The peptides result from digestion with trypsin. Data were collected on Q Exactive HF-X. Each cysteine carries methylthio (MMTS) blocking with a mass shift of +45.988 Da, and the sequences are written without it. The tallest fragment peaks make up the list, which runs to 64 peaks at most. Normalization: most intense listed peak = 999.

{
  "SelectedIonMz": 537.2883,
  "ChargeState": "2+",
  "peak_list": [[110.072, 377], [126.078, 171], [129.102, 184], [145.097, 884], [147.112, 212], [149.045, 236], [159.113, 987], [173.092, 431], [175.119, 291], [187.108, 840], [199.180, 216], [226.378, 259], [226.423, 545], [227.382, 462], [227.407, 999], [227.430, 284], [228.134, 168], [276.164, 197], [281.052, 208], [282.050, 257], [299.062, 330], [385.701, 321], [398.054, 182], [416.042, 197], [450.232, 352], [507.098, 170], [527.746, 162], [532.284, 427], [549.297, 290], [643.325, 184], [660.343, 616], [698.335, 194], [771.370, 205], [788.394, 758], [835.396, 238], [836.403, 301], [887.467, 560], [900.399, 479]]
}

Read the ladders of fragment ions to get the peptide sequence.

The precursor appears at m/z 537.2883 with charge 2+; its neutral mass is 1072.562 Da.

For the y series, read from the C-terminus and start from water plus a proton (19.018):
y1 175.119: +156.101 = R
y2 276.164: +101.045 = T
y4 532.284: +256.120 = perhaps Q + Q
y5 660.343: +128.059 = Q
y6 788.394: +128.051 = Q
y7 887.467: +99.073 = V
The last y ion falls 186.10 short of MH+, which corresponds to maybe S + V; order not shown

Sequence with mass gaps: [186.10]VQQ[256.120]TR.

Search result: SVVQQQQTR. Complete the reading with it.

186.10 = SV (calculated 186.100)
256.120 = QQ (calculated 256.117)
Total: 1072.563 Da calculated, 1072.562 Da from the precursor.

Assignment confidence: 0.99
Peaks accounted for:
- 175.119: y1
- 276.164: y2
- 532.284: y4
- 660.343: y5
- 788.394: y6
- 887.467: y7
- 187.108: b2
- 771.370: y6-NH3
- 385.701: y6-H2O^2+
- 159.113: a2